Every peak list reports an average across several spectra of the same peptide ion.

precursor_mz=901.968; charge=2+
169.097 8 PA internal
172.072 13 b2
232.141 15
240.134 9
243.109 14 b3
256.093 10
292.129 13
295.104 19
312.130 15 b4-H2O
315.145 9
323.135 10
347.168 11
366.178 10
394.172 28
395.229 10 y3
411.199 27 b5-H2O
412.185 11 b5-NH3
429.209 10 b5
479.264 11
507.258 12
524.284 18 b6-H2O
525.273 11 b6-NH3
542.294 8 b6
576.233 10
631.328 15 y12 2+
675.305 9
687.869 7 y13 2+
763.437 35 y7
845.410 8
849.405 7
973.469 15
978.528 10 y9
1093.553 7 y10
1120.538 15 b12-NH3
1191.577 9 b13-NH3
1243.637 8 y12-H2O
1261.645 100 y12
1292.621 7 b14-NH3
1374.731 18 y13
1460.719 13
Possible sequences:
- GNASVLPADNTPATVTFK [0.90]
Monoisotopic mass: 1801.9210 Da | Share of listed intensity explained: 63% | Order not shown by the fragments: G1-N2, S4-V5, P7-A8, N10-T11, P12-V15, T16-K18

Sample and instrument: The sample is from Escherichia coli. The experiment used HCD for fragmentation.